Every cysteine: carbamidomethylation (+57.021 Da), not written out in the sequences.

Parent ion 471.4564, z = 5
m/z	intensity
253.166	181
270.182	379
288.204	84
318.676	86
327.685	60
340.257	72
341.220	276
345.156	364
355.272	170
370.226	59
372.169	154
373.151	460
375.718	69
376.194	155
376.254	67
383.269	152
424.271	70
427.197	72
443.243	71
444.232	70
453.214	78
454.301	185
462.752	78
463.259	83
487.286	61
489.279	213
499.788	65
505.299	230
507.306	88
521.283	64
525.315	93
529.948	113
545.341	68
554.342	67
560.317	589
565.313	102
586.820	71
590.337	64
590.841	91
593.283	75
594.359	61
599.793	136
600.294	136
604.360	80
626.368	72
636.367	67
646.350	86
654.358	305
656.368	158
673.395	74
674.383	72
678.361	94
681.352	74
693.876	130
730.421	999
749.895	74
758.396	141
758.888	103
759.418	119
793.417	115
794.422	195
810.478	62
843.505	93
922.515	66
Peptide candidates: {"LRPGTELAEDVHLGNFVETKK": "confident"}
Modifications: none; Theoretical neutral mass: 2352.2438 Da; Precursor mass error: +0.8 ppm; Matched intensity: 23%; Observed mass: 2352.246 Da; Stretches of unproven order: L1-G4, L7-A8, H12-L13, G14-F16, T19-K21
Labelled peaks: b6 654.36; y4 505.30; b2-NH3 253.17; y13^2 758.40; y12^2 693.88; b15-NH3^2 793.42; b5 525.32; b5-H2O 507.31; b6-H2O^2 318.68; y5 604.36; y13-NH3^2 749.90; a6 626.37; y10^2 586.82; b4 424.27; b7-NH3^2 375.72; y3 376.25; y11^2 636.37; y8 922.52; y4-H2O 487.29; b6^2 327.69

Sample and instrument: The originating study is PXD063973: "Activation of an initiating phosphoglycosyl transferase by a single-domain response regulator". The sample was obtained from Myxococcus xanthus DK 1622. Experimental condition: strain: DK1622 background; material: cells. Proteolysis: trypsin. Spectra were acquired by HCD fragmentation; the instrument was Orbitrap Exploris 480.